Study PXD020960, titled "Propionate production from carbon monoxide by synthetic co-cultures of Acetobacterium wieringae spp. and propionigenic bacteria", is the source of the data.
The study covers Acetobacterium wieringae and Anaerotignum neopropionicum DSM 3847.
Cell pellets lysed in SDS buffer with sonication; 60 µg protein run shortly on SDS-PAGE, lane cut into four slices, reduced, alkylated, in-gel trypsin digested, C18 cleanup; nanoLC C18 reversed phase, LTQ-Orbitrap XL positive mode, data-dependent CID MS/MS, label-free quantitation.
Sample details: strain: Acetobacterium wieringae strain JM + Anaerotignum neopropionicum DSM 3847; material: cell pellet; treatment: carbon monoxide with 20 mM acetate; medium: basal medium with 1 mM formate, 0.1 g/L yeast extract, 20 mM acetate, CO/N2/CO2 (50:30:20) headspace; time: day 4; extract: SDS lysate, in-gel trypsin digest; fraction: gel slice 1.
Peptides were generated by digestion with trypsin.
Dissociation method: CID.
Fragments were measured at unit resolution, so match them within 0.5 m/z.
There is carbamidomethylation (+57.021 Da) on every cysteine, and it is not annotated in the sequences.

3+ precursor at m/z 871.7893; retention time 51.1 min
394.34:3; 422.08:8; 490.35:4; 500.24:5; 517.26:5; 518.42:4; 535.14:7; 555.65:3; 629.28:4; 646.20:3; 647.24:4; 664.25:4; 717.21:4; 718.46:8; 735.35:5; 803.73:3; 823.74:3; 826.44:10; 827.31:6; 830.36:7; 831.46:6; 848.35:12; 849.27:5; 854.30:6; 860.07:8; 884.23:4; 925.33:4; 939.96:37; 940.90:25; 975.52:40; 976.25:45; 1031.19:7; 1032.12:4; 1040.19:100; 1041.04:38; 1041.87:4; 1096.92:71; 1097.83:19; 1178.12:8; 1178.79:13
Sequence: GSNYLEALNNVETVVFDKTGTLTK
Estimated confidence: probable
Mods: none; Monoisotopic mass: 2612.3334 Da; Bond coverage: 7 of 23; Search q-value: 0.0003; Protein: Cd(2+)-exporting ATPase (cadA, A0A5D0WM49); Location: 548-571; Measured neutral mass: 2612.346 Da
Assigned peaks: 422.08 [b4], 517.26 [b5-H2O], 535.14 [b5], 647.24 [b6-NH3], 664.25 [b6], 717.21 [b7-H2O], 735.35 [b7], 826.44 [y15^2+], 830.36 [b8-H2O], 848.35 [b8], 849.27 [b8 isotope], 939.96 [y17^2+], 975.52 [y18^2+], 1040.19 [y19^2+], 1096.92 [y20^2+], 1178.12 [y21^2+]